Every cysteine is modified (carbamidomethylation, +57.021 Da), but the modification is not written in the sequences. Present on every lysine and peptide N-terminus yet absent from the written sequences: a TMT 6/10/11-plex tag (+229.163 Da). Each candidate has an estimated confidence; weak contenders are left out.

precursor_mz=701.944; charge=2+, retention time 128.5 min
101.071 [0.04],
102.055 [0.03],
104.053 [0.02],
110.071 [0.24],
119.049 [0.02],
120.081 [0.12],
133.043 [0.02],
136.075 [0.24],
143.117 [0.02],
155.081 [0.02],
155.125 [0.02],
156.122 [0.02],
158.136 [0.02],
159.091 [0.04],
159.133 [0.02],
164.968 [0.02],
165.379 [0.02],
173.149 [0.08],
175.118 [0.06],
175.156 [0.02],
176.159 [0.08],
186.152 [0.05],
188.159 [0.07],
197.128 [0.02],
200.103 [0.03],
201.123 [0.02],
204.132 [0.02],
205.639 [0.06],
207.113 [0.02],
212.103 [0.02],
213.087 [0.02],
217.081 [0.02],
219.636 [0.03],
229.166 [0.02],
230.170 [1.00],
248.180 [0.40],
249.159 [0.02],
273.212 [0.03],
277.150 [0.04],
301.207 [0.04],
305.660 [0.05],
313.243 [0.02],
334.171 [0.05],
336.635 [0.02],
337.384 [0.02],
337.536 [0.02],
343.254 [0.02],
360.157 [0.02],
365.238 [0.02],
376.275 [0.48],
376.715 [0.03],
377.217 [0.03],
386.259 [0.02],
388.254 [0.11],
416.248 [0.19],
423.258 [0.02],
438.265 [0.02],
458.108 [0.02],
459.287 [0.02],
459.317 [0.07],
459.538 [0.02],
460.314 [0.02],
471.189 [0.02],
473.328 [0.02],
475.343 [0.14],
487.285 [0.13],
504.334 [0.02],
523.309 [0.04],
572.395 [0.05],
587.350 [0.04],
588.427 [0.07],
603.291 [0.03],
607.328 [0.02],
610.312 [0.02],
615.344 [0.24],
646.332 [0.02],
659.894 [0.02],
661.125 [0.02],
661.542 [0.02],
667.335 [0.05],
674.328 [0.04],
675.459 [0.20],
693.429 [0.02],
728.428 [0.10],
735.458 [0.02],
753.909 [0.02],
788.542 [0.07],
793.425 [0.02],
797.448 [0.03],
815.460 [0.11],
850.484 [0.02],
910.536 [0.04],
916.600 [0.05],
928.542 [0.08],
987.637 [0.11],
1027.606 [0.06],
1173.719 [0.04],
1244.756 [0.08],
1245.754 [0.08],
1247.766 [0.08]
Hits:
* WAQISLVK [99%]
Calculated monoisotopic mass: 1401.8750 Da; Bonds covered: 7 of 7; Neutral mass: 1401.873 Da; Order not shown by the fragments: none
Fragment assignments: y1 376.275, y2 475.343, y3 588.427, y4 675.459, y5 788.542, y6 916.600, y7 987.637, b1 416.248, b2 487.285, b3 615.344, b4 728.428, b5 815.460, b6 928.542, b7 1027.606, y5-NH3(2+) 386.259, b5-H2O 797.448, b6-H2O 910.536, a1 388.254, a2 459.287, a3 587.350, p-NH3(2+) 693.429, imm(Q) 101.071, imm(W) 159.091, cleaved tag 230.170

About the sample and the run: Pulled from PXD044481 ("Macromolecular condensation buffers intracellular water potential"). Organism of origin: Mus musculus. Conditions of this sample: material: primary lung fibroblasts; tmt channels: control, hypoosmotic, hyperosmotic, low temperature, high temperature (duplicates) mixed in one run. Protease used: trypsin. Measured on Q Exactive (HCD).